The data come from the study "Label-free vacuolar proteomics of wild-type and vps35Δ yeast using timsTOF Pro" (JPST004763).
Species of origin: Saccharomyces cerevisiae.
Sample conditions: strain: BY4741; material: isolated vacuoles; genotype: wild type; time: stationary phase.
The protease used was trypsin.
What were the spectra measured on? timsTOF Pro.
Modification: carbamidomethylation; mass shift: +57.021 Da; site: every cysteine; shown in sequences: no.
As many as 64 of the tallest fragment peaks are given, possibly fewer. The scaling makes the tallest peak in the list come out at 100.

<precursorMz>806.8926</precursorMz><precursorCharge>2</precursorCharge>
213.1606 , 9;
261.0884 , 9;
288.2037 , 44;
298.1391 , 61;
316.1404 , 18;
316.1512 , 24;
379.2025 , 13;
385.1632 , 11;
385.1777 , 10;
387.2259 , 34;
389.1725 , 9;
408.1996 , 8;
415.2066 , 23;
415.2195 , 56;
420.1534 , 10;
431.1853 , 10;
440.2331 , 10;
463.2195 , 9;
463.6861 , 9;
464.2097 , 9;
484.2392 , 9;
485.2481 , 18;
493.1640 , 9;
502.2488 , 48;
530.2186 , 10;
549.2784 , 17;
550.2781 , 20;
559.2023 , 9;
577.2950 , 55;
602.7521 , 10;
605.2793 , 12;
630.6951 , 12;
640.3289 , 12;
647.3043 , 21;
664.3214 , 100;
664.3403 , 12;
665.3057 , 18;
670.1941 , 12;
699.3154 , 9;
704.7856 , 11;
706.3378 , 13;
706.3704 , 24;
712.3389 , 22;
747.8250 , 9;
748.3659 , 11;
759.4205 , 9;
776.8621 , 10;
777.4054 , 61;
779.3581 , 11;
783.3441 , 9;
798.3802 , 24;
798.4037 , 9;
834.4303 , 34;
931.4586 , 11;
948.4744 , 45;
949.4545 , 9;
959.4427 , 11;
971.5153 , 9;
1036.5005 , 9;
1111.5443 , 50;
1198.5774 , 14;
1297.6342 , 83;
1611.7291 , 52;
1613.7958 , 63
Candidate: DSIVSYNGLSSSDIR
Match confidence: firm
Theoretical neutral mass: 1611.7740 Da
Explained intensity: 60%
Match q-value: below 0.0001
Neutral mass: 1611.771 Da
Peak identities: 664.3214 y(6)+ | 1297.6342 y(12)+ | 298.1391 b(3)-H2O+ | 777.4054 y(7)+ | 415.2195 b(4)+ | 577.2950 y(5)+ | 1111.5443 y(10)+ | 502.2488 b(5)+ | 948.4744 y(9)+ | 288.2037 y(2)+ | 834.4303 y(8)+ | 387.2259 a(4)+ | 316.1512 b(3)+ | 798.3802 p-NH3++ | 647.3043 b(6)-H2O+ | 665.3057 b(6)+ | 1198.5774 y(11)+ | 640.3289 y(12)-H2O++ | 931.4586 b(9)-H2O+ | 779.3581 b(7)+ | 949.4545 b(9)+ | 1036.5005 b(10)+ | 484.2392 b(5)-H2O+ | 213.1606 int IV